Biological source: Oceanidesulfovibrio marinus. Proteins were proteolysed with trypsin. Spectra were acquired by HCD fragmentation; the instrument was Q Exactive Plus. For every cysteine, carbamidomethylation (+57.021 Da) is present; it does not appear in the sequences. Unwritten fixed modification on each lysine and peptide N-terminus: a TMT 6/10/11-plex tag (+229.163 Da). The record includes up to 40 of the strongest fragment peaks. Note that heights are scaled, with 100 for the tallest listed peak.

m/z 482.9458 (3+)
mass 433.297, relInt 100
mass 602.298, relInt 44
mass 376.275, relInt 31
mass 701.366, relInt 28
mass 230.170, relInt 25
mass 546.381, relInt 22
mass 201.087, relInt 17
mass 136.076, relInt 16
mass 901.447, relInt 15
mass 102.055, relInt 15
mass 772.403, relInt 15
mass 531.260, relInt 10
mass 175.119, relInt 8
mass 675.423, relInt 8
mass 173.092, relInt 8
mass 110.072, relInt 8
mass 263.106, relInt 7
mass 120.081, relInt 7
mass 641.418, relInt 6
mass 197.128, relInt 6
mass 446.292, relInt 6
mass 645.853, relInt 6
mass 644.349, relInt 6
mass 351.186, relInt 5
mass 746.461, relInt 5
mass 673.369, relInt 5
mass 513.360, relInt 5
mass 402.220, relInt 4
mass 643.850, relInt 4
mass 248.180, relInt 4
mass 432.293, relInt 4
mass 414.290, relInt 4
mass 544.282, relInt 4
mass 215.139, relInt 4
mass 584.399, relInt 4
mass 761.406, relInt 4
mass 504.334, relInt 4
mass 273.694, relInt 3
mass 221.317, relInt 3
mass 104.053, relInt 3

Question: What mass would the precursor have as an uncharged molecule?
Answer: First m/z − 1.00728, then × 3: 1445.816 Da.

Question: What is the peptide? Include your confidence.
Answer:
#1 GDEAVAELGK | 99%

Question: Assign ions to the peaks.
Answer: 433.297 y2; 602.298 b4; 376.275 y1; 701.366 b5; 230.170 whole tag; 546.381 y3; 201.087 internal-EA; 901.447 b7; 102.055 imm E; 772.403 b6; 531.260 b3; 675.423 y4; 173.092 internal-EA-CO; 746.461 y5; 673.369 a5; 402.220 b2; 273.694 y3²⁺

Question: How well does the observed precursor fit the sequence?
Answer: Calculation gives m/z 482.9450, hence an error of +1.7 ppm.